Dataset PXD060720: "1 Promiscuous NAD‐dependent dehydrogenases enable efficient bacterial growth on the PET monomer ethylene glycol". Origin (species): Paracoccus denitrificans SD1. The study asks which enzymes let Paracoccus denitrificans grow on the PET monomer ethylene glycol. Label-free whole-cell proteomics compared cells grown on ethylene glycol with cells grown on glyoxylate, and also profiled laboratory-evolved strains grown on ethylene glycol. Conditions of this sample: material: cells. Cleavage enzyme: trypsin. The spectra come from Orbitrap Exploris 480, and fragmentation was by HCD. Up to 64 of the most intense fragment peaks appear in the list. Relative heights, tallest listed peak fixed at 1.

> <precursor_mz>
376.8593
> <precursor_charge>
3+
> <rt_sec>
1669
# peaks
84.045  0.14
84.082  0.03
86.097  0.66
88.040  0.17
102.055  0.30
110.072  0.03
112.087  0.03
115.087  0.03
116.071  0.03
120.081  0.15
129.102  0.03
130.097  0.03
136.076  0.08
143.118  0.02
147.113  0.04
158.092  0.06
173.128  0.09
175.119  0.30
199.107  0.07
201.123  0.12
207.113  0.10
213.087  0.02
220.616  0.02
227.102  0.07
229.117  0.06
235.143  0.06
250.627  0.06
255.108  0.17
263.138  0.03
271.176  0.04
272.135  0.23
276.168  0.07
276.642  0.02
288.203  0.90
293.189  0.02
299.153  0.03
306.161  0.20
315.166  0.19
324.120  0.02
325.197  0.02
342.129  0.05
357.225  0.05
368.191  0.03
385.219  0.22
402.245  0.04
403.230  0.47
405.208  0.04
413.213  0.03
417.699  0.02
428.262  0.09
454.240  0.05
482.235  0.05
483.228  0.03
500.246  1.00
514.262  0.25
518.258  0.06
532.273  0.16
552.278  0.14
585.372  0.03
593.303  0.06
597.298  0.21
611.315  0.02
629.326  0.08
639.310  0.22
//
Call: DRLDPEDIR
Assignment confidence: 99%
PTMs: none | Monoisotopic mass: 1127.5571 Da | Mass error: -0.9 ppm | Cleavages seen: 7 of 8 | Source protein: UspA domain protein (Pden_1849, A1B352) | Organism: Paracoccus denitrificans | Stretches of unproven order: D1-R2
Fragment annotation: 84.05 [imm. E-H2O], 86.10 [imm. L/I], 88.04 [a1], 102.06 [imm. E], 112.09 [imm. R-NH3], 158.09 [y1-NH3], 175.12 [y1], 199.11 [int(PE-CO)], 201.12 [int(LD-CO)], 213.09 [int(DP)], 227.10 [int(PE)], 229.12 [int(LD)], 250.63 [b4^2+], 255.11 [b2-NH3], 271.18 [y2-NH3], 272.14 [b2], 288.20 [y2], 299.15 [b5^2+], 306.16 [y5-H2O^2+], 315.17 [y5^2+], 324.12 [int(DPE-H2O)], 342.13 [int(DPE)], 357.23 [a3], 368.19 [b3-NH3], 385.22 [b3], 403.23 [y3], 482.24 [b4-H2O], 500.25 [b4], 514.26 [y4-H2O], 532.27 [y4], 597.30 [b5], 611.32 [y5-H2O], 629.33 [y5]